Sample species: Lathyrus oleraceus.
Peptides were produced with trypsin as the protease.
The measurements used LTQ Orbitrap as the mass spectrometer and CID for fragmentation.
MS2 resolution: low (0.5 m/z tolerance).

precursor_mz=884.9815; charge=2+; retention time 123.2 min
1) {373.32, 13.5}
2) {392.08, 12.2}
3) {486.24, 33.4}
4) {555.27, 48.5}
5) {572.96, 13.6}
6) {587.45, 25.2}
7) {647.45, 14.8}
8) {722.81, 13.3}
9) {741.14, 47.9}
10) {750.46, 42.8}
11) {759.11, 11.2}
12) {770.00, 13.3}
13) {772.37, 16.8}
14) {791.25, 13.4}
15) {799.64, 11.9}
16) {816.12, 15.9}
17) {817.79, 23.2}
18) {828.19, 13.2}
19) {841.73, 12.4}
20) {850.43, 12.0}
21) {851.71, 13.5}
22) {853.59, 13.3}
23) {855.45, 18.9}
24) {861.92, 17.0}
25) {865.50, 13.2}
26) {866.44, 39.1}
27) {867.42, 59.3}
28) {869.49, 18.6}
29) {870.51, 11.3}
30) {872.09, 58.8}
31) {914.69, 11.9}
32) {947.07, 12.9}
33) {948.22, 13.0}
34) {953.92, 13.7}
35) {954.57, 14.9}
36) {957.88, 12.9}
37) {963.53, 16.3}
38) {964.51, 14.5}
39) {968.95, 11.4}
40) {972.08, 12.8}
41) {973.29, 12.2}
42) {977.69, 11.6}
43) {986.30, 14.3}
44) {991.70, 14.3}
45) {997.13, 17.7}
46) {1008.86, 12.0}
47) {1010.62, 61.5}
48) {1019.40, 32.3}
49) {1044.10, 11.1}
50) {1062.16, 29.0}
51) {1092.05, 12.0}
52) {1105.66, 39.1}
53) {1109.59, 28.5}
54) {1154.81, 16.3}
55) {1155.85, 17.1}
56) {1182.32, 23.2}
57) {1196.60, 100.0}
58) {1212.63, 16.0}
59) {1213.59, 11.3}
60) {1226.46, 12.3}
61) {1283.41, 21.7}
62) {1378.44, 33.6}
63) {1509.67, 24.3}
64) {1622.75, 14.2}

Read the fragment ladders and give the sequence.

From precursor m/z 884.9815 and charge 2+, the neutral mass comes to 1767.948 Da.

Reading from the C-terminal end, the y series starts at water plus a proton (19.018):
y(n) 373.32: +354.30 = an unread stretch
y(n) 486.24: +112.92 = L/I
y(n) 587.45: +101.21 = T
y(n) 750.46: +163.01 = Y
y(n) 1010.62: +260.16 = a gap consistent with E + M, or F + L/I, or L/I + M(+15.99), or P + Y
y(n) 1109.59: +98.97 = V
y(n) 1196.60: +87.01 = S
What remains between the final y ion and the whole peptide (MH+)? 572.36 = an unread stretch

b ions: N-terminus first, starting mass one proton (1.007):
b(n) 572.96: +571.95 = an unread stretch
b(n) 759.11: +186.15 = a gap consistent with W, or A + D, or E + G, or S + V
b(n) 872.09: +112.98 = L/I
b(n) 1019.40: +147.31 = F
b(n) 1182.32: +162.92 = Y
b(n) 1283.41: +101.09 = T
b(n) 1509.67: +226.26 = a gap consistent with E + P, or L/I + L/I
b(n) 1622.75: +113.08 = L/I
Last b ion to MH+ minus water: 128.20 = K/Q

b 1509.67 plus y 373.32 differs from the neutral mass plus two protons by 113.03 = L/I

That gives [571.95]SVLFYTLLL(K/Q); these steps do not settle the rest. Any L could be I.

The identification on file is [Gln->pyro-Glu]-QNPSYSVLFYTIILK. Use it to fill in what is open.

Gap 571.95 -> [Gln->pyro-Glu]-QNPSY (572.223)
The whole peptide comes to 1767.945 Da, against 1767.948 measured.

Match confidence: very high
Ion assignments: 373.32: y3, 486.24: y4, 587.45: y5, 750.46: y6, 1010.62: y8, 1109.59: y9, 1196.60: y10, 772.37: y13++, 572.96: b5, 759.11: b7, 872.09: b8, 1019.40: b9, 1182.32: b10, 1283.41: b11, 1509.67: b13, 1622.75: b14, 392.08: b4-H2O, 741.14: b7-H2O, 1378.44: b12-H2O, 555.27: y9++ or b5-H2O